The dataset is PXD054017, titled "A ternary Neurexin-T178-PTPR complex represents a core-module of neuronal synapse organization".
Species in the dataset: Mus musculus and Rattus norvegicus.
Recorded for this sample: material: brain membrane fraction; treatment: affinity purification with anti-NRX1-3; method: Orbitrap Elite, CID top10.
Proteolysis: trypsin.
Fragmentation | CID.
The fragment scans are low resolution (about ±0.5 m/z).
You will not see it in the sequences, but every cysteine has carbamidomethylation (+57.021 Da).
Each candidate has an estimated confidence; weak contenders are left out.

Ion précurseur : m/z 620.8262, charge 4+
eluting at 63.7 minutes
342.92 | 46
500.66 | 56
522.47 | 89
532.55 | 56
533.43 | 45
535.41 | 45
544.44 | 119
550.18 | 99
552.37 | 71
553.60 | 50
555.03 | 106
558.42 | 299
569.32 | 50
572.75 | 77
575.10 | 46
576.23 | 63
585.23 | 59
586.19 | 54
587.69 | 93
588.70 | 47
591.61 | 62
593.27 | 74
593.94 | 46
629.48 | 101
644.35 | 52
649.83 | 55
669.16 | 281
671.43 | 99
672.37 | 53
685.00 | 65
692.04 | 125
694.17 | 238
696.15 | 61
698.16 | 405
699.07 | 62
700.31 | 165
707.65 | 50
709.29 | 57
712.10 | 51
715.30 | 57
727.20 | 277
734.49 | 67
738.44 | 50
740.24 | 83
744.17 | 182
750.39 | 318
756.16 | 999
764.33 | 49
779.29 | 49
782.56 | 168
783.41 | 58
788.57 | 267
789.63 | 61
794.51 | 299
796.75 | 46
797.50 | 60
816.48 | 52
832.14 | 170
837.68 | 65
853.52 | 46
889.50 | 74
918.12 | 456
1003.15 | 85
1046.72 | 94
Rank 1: VDSSSGLGDYLELHIHQGK(+27.99)IGVK, probability 0.25 / VDSSSGLGDYLELHIHQGKIGVK(+27.99), probability 0.20 / something else, probability 0.55
Localization is not certain.
Neutral mass: 2479.276 Da
Explained peaks for the first candidate:
694.17  y12^2
750.39  y13^2
832.14  y14^2
555.03  y14^3
889.50  y15^2
918.12  y16^2
1003.15  y18^2
1046.72  y19^2
698.16  y19^3
756.16  y21^3
629.48  y6 or y11^2
669.16  b13^2 or y18^3